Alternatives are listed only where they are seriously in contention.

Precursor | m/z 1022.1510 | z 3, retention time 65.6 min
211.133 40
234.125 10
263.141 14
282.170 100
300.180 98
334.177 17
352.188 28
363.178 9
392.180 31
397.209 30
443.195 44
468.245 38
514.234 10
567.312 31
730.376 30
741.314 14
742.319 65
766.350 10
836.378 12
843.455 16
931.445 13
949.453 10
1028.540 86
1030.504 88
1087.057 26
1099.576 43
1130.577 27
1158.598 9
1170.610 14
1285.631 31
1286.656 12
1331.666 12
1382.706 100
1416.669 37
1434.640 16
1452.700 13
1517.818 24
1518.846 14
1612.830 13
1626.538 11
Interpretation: SLSGAGSEFLDVDSSPVMDAAGQLYVASYK
Confidence in the match: highly likely
Modified residues: none; Molecular formula: C134H206N32O48S; Mass error: -2.3 ppm; Protein match: PQQ enzyme repeat domain protein (MXAN_3768, Q1D5X3)
Peak annotations: internal-YVA (334.177), y3 (397.209), internal-PVMD (443.195), y4 (468.245), internal-PVMDA (514.234), y5 (567.312), y6 (730.376), b9 (836.378), y7 (843.455), b10-H2O (931.445), b10 (949.453), y9 (1028.540), y10 (1099.576), y11 (1170.610), y12 (1285.631), y13 (1416.669), b15-H2O (1434.640)

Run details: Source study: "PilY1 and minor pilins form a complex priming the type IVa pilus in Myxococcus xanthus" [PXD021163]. Organism: Myxococcus xanthus DK 1622. Sample conditions: strain: DK1622 derivative. The digest was prepared with trypsin. MS used: Q Exactive.